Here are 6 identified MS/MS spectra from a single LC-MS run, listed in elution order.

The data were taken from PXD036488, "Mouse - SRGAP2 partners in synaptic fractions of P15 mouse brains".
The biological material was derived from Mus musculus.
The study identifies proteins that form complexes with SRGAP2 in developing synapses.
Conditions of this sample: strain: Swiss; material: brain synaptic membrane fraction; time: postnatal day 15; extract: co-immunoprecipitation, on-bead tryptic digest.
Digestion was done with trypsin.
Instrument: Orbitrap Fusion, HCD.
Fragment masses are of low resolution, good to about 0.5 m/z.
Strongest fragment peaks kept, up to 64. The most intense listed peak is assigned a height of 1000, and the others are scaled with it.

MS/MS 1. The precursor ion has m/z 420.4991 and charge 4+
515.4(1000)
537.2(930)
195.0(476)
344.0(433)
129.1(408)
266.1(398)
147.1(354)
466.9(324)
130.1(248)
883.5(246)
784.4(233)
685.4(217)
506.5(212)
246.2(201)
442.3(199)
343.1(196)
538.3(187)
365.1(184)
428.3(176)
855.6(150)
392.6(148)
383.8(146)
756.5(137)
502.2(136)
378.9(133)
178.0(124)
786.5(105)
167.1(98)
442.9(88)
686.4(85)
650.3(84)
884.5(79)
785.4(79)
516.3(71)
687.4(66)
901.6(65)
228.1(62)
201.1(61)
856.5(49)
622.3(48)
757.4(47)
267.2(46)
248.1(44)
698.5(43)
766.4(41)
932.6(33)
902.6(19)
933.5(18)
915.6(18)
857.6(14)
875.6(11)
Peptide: GHAVGDIPGVRFKVVK 0.99
Modifications: none
Explained intensity: 59%
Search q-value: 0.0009
Protein's organism: Mus musculus
Measured neutral mass: 1677.967 Da
Order taken from the database: G1-H2, G5-D6, V10-V14
Fragment assignments:
515.4(1000) [y9^2]
537.2(930) [b6]
195.0(476) [b2]
344.0(433) [y9^3]
129.1(408) [y1-H2O]
266.1(398) [b3]
147.1(354) [y1]
466.9(324) [y8^2]
130.1(248) [unknown]
883.5(246) [unknown]
784.4(233) [unknown]
685.4(217) [unknown]
506.5(212) [unknown]
246.2(201) [y2]
442.3(199) [unknown]
343.1(196) [unknown]
538.3(187) [b6 M+1]
365.1(184) [b4]
428.3(176) [unknown]
855.6(150) [unknown]
392.6(148) [unknown]
383.8(146) [unknown]
756.5(137) [unknown]
502.2(136) [unknown]
378.9(133) [unknown]
178.0(124) [unknown]
786.5(105) [unknown]
167.1(98) [a2]
442.9(88) [unknown]
686.4(85) [unknown]
650.3(84) [b7]
884.5(79) [unknown]
785.4(79) [unknown]
516.3(71) [unknown]
687.4(66) [unknown]
901.6(65) [unknown]
228.1(62) [y2-H2O]
201.1(61) [unknown]
856.5(49) [unknown]
622.3(48) [a7]
757.4(47) [unknown]
267.2(46) [unknown]
248.1(44) [b3-H2O]
698.5(43) [y13-H2O^2]
766.4(41) [unknown]
932.6(33) [y8]
902.6(19) [unknown]
933.5(18) [y8 M+1]
915.6(18) [unknown]
857.6(14) [unknown]
875.6(11) [y7]

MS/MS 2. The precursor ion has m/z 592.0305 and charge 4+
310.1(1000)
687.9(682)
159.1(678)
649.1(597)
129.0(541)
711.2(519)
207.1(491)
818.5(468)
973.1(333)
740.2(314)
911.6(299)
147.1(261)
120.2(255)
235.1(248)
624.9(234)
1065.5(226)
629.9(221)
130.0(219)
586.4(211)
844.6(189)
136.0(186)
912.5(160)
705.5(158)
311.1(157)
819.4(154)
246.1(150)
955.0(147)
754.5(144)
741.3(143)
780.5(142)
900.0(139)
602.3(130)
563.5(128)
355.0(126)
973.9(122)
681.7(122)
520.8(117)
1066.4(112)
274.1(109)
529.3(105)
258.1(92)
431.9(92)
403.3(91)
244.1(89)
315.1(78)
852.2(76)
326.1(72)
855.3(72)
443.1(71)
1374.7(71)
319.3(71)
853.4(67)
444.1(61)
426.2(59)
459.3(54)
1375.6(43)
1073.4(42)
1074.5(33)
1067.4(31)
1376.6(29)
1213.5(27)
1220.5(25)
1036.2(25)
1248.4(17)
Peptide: FSWGAEGQKPGFGYGGRASDYK 0.99
Modifications: none
Explained intensity: 57%
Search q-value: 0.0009
Measured neutral mass: 2364.093 Da
Order taken from the database: G4-E6, G7-K9, P10-G11, G13-D20
Fragment assignments:
310.1(1000) [y2]
687.9(682) [y13^2]
159.1(678) [imm W]
649.1(597) [y19^3]
129.0(541) [y1-H2O]
711.2(519) [y20^3]
207.1(491) [a2]
818.5(468) [unknown]
973.1(333) [y19^2]
740.2(314) [y21^3]
911.6(299) [unknown]
147.1(261) [y1]
120.2(255) [imm F]
235.1(248) [b2]
624.9(234) [unknown]
1065.5(226) [unknown]
629.9(221) [unknown]
130.0(219) [unknown]
586.4(211) [unknown]
844.6(189) [y16^2]
136.0(186) [imm Y]
912.5(160) [unknown]
705.5(158) [unknown]
311.1(157) [unknown]
819.4(154) [unknown]
246.1(150) [unknown]
955.0(147) [unknown]
754.5(144) [unknown]
741.3(143) [unknown]
780.5(142) [unknown]
900.0(139) [y17-H2O^2]
602.3(130) [unknown]
563.5(128) [y16^3]
355.0(126) [unknown]
973.9(122) [unknown]
681.7(122) [unknown]
520.8(117) [unknown]
1066.4(112) [unknown]
274.1(109) [unknown]
529.3(105) [unknown]
258.1(92) [unknown]
431.9(92) [unknown]
403.3(91) [b3-H2O]
244.1(89) [unknown]
315.1(78) [unknown]
852.2(76) [unknown]
326.1(72) [unknown]
855.3(72) [unknown]
443.1(71) [unknown]
1374.7(71) [y13]
319.3(71) [unknown]
853.4(67) [unknown]
444.1(61) [unknown]
426.2(59) [unknown]
459.3(54) [unknown]
1375.6(43) [y13 M+1]
1073.4(42) [y10]
1074.5(33) [y10 M+1]
1067.4(31) [unknown]
1376.6(29) [unknown]
1213.5(27) [unknown]
1220.5(25) [y11]
1036.2(25) [unknown]
1248.4(17) [unknown]

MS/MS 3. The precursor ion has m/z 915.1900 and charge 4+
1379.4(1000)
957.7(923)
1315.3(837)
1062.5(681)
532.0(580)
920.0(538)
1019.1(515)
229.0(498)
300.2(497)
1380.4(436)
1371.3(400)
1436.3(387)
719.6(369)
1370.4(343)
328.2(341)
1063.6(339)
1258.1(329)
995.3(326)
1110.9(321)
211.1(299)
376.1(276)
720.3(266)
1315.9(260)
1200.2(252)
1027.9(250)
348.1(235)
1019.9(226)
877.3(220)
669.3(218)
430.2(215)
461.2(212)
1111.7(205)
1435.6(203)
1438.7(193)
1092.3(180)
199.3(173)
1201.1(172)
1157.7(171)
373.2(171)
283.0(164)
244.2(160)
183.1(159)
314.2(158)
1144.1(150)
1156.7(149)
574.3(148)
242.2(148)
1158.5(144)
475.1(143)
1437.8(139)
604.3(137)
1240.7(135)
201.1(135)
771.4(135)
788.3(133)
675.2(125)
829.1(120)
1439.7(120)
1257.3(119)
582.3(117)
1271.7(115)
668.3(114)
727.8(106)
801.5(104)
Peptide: GGNVFEALIQDDSEEEEEEEENRVLKPAKPEK 0.99
Modifications: none
Explained intensity: 47%
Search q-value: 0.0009
Protein's organism: Mus musculus
Measured neutral mass: 3656.731 Da
Order taken from the database: G1-N3, E16-K26, P27-K29, P30-K32
Fragment assignments:
1379.4(1000) [y23^2]
957.7(923) [y24^3]
1315.3(837) [y22^2]
1062.5(681) [unknown]
532.0(580) [unknown]
920.0(538) [y23^3]
1019.1(515) [y26^3]
229.0(498) [b3]
300.2(497) [unknown]
1380.4(436) [unknown]
1371.3(400) [unknown]
1436.3(387) [unknown]
719.6(369) [unknown]
1370.4(343) [unknown]
328.2(341) [b4]
1063.6(339) [unknown]
1258.1(329) [unknown]
995.3(326) [y25^3]
1110.9(321) [y28^3]
211.1(299) [b3-H2O]
376.1(276) [unknown]
720.3(266) [unknown]
1315.9(260) [unknown]
1200.2(252) [y20^2]
1027.9(250) [y17^2]
348.1(235) [unknown]
1019.9(226) [unknown]
877.3(220) [y22^3]
669.3(218) [y6]
430.2(215) [unknown]
461.2(212) [unknown]
1111.7(205) [unknown]
1435.6(203) [y24^2]
1438.7(193) [unknown]
1092.3(180) [y18^2]
199.3(173) [unknown]
1201.1(172) [unknown]
1157.7(171) [unknown]
373.2(171) [y3]
283.0(164) [unknown]
244.2(160) [unknown]
183.1(159) [unknown]
314.2(158) [unknown]
1144.1(150) [y29^3]
1156.7(149) [y19^2]
574.3(148) [unknown]
242.2(148) [unknown]
1158.5(144) [unknown]
475.1(143) [b5]
1437.8(139) [unknown]
604.3(137) [b6]
1240.7(135) [unknown]
201.1(135) [a3]
771.4(135) [b8-NH3 or y19^3]
788.3(133) [b8]
675.2(125) [b7]
829.1(120) [unknown]
1439.7(120) [unknown]
1257.3(119) [unknown]
582.3(117) [unknown]
1271.7(115) [unknown]
668.3(114) [unknown]
727.8(106) [unknown]
801.5(104) [unknown]

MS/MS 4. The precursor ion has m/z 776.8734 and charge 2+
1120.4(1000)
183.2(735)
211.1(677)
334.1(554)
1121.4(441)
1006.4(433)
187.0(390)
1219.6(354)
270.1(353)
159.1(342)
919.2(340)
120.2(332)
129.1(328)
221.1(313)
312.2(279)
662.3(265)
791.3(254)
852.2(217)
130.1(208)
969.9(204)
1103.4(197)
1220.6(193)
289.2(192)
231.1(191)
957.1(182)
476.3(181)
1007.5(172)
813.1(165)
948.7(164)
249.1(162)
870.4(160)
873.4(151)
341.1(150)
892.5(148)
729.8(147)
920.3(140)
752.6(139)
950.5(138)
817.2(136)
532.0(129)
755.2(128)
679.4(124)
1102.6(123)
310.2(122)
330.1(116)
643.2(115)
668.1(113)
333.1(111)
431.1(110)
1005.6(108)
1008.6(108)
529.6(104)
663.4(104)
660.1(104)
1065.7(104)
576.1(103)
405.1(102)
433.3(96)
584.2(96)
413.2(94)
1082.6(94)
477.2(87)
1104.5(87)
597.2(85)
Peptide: DAFVNSQEWTLSR 0.99
Modifications: none
Explained intensity: 36%
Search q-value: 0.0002
Protein's organism: Mus musculus
Measured neutral mass: 1551.732 Da
Order taken from the database: D1-A2, S6-Q7, T10-R13
Fragment assignments:
1120.4(1000) [y9]
183.2(735) [unknown]
211.1(677) [unknown]
334.1(554) [b3]
1121.4(441) [y9 M+1]
1006.4(433) [y8]
187.0(390) [b2]
1219.6(354) [y10]
270.1(353) [unknown]
159.1(342) [unknown]
919.2(340) [unknown]
120.2(332) [imm F]
129.1(328) [unknown]
221.1(313) [unknown]
312.2(279) [unknown]
662.3(265) [y5]
791.3(254) [y6]
852.2(217) [unknown]
130.1(208) [unknown]
969.9(204) [unknown]
1103.4(197) [unknown]
1220.6(193) [y10 M+1]
289.2(192) [unknown]
231.1(191) [unknown]
957.1(182) [unknown]
476.3(181) [y4]
1007.5(172) [y8 M+1]
813.1(165) [unknown]
948.7(164) [unknown]
249.1(162) [unknown]
870.4(160) [unknown]
873.4(151) [b8-H2O]
341.1(150) [unknown]
892.5(148) [unknown]
729.8(147) [unknown]
920.3(140) [unknown]
752.6(139) [unknown]
950.5(138) [unknown]
817.2(136) [unknown]
532.0(129) [unknown]
755.2(128) [unknown]
679.4(124) [unknown]
1102.6(123) [unknown]
310.2(122) [unknown]
330.1(116) [unknown]
643.2(115) [unknown]
668.1(113) [unknown]
333.1(111) [unknown]
431.1(110) [unknown]
1005.6(108) [unknown]
1008.6(108) [unknown]
529.6(104) [unknown]
663.4(104) [y5 M+1]
660.1(104) [unknown]
1065.7(104) [unknown]
576.1(103) [unknown]
405.1(102) [a4]
433.3(96) [b4]
584.2(96) [unknown]
413.2(94) [unknown]
1082.6(94) [unknown]
477.2(87) [unknown]
1104.5(87) [unknown]
597.2(85) [unknown]

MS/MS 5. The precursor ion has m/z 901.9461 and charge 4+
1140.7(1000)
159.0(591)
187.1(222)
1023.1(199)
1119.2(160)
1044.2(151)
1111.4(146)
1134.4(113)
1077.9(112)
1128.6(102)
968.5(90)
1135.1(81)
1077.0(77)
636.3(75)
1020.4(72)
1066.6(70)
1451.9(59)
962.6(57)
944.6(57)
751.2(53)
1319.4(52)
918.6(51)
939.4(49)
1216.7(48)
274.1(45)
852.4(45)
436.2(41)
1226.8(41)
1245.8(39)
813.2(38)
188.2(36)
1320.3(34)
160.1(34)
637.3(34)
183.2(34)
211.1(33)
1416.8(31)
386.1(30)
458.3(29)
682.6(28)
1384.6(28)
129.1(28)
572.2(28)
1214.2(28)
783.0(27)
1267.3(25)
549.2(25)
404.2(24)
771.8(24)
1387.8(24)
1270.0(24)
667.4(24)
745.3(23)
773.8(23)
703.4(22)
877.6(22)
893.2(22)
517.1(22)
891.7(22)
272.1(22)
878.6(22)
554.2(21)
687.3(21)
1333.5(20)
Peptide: SVSTTNIAGHFNDESPLGLRQILSQSTDSLNM[+15.9949]R 0.99
Modifications: oxidation on M32
Explained intensity: 46%
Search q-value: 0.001
Protein's organism: Mus musculus
Measured neutral mass: 3603.755 Da
Order taken from the database: S1-V2, N6-I7, A8-G9, N12-E14, P16-Q25, N31-R33
Fragment assignments:
1140.7(1000) [unknown]
159.0(591) [a2]
187.1(222) [b2]
1023.1(199) [y18^2]
1119.2(160) [unknown]
1044.2(151) [y28^3]
1111.4(146) [y30^3]
1134.4(113) [y31-H2O^3]
1077.9(112) [y29^3]
1128.6(102) [unknown]
968.5(90) [b10]
1135.1(81) [unknown]
1077.0(77) [unknown]
636.3(75) [y5]
1020.4(72) [unknown]
1066.6(70) [y19^2]
1451.9(59) [y26^2]
962.6(57) [unknown]
944.6(57) [unknown]
751.2(53) [y6]
1319.4(52) [unknown]
918.6(51) [unknown]
939.4(49) [y8]
1216.7(48) [unknown]
274.1(45) [b3]
852.4(45) [y7]
436.2(41) [y3]
1226.8(41) [unknown]
1245.8(39) [y22^2]
813.2(38) [unknown]
188.2(36) [unknown]
1320.3(34) [unknown]
160.1(34) [unknown]
637.3(34) [y5 M+1]
183.2(34) [unknown]
211.1(33) [unknown]
1416.8(31) [unknown]
386.1(30) [unknown]
458.3(29) [b5-H2O]
682.6(28) [unknown]
1384.6(28) [unknown]
129.1(28) [unknown]
572.2(28) [unknown]
1214.2(28) [unknown]
783.0(27) [unknown]
1267.3(25) [unknown]
549.2(25) [y4]
404.2(24) [unknown]
771.8(24) [unknown]
1387.8(24) [y24^2]
1270.0(24) [unknown]
667.4(24) [unknown]
745.3(23) [unknown]
773.8(23) [unknown]
703.4(22) [b7]
877.6(22) [unknown]
893.2(22) [unknown]
517.1(22) [unknown]
891.7(22) [unknown]
272.1(22) [unknown]
878.6(22) [unknown]
554.2(21) [unknown]
687.3(21) [unknown]
1333.5(20) [unknown]

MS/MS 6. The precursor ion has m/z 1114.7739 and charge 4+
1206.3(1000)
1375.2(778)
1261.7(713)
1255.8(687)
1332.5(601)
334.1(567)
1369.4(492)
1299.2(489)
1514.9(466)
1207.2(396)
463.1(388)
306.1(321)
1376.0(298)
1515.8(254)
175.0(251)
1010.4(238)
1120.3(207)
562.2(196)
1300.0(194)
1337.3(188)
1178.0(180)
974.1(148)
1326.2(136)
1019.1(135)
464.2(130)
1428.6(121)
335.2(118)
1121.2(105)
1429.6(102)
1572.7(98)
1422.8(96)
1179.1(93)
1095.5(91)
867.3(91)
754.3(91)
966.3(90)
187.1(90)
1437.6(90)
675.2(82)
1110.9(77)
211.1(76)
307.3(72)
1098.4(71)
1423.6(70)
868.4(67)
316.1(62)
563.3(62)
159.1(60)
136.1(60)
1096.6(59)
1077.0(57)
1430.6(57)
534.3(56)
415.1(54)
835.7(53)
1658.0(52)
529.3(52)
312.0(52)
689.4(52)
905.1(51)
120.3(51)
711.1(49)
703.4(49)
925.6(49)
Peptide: FWEVISDEHGIDPSGNYVGDSDLQLERISVYYNEASSHK 0.90
Modifications: none
Explained intensity: 69%
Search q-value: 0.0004
Protein's organism: Mus musculus
Measured neutral mass: 4455.066 Da
Order taken from the database: F1-W2, S6-I11, P13-S14, G15-N16, D20-D22, L23-V30, Y31-E34, A35-K39
Fragment assignments:
1206.3(1000) [y21^2]
1375.2(778) [y37^3]
1261.7(713) [y34^3]
1255.8(687) [y22^2]
1332.5(601) [y36^3]
334.1(567) [b2]
1369.4(492) [unknown]
1299.2(489) [y35^3]
1514.9(466) [y27^2]
1207.2(396) [unknown]
463.1(388) [b3]
306.1(321) [a2]
1376.0(298) [unknown]
1515.8(254) [unknown]
175.0(251) [unknown]
1010.4(238) [y27^3]
1120.3(207) [y19^2 or b30^3]
562.2(196) [b4]
1300.0(194) [unknown]
1337.3(188) [y23^2]
1178.0(180) [y20^2]
974.1(148) [b17^2]
1326.2(136) [unknown]
1019.1(135) [y17^2]
464.2(130) [b3 M+1]
1428.6(121) [b12]
335.2(118) [unknown]
1121.2(105) [unknown]
1429.6(102) [b12 M+1]
1572.7(98) [y28^2]
1422.8(96) [y25^2]
1179.1(93) [unknown]
1095.5(91) [unknown]
867.3(91) [unknown]
754.3(91) [y7-H2O]
966.3(90) [unknown]
187.1(90) [unknown]
1437.6(90) [unknown]
675.2(82) [b5]
1110.9(77) [unknown]
211.1(76) [unknown]
307.3(72) [unknown]
1098.4(71) [y9]
1423.6(70) [unknown]
868.4(67) [unknown]
316.1(62) [b2-H2O]
563.3(62) [b4 M+1]
159.1(60) [imm W]
136.1(60) [imm Y]
1096.6(59) [unknown]
1077.0(57) [unknown]
1430.6(57) [unknown]
534.3(56) [a4]
415.1(54) [unknown]
835.7(53) [unknown]
1658.0(52) [unknown]
529.3(52) [y5]
312.0(52) [unknown]
689.4(52) [unknown]
905.1(51) [unknown]
120.3(51) [unknown]
711.1(49) [unknown]
703.4(49) [unknown]
925.6(49) [unknown]